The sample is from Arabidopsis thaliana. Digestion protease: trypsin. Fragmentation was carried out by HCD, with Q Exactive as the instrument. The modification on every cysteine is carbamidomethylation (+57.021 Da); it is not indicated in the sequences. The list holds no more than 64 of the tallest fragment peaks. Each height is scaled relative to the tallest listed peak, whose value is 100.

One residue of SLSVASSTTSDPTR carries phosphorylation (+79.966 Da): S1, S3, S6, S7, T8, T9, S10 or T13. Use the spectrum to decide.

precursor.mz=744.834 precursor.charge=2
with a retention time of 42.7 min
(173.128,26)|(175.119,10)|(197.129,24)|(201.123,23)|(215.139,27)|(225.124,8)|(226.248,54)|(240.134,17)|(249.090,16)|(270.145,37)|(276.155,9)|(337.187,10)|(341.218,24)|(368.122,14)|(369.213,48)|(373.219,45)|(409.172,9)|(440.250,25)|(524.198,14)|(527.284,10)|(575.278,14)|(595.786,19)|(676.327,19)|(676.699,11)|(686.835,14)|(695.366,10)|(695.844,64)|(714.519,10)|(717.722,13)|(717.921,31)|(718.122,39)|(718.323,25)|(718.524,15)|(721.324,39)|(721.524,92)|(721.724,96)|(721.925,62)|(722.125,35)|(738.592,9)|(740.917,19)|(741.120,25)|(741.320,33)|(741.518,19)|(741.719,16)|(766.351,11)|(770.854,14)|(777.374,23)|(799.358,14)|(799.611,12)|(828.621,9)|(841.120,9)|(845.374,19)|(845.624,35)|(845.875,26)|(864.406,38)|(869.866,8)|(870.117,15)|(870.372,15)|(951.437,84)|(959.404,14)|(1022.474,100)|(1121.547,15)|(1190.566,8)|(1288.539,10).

Assigned site S3: SLS(+79.97)VASSTTSDPTR. Judged by b2 at 201.123 and y12 at 1288.539, the fit is to S3 and not to S1. Take y9 at 951.437, y10 at 1022.474 and y11 at 1121.547: this evidence fits S3 and not S6. There is a fit between y8 at 864.406, y9 at 951.437 and y10 at 1022.474 and S3, and none between y8 at 864.406, y9 at 951.437 and y10 at 1022.474 and S7.

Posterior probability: 0.99
Peak labels: 173.128 [a2] | 175.119 [y1] | 201.123 [b2] | 270.145 [b3-H3PO4] | 368.122 [b3] | 369.213 [b4-H3PO4] | 373.219 [y3] | 440.250 [b5-H3PO4] | 527.284 [b6-H3PO4] | 575.278 [y5] | 595.786 [y12-H3PO4(2+)] | 676.327 [y6] | 695.844 [parent-H3PO4(2+)] | 777.374 [y7] | 864.406 [y8] | 951.437 [y9] | 1022.474 [y10] | 1121.547 [y11] | 1190.566 [y12-H3PO4] | 1288.539 [y12]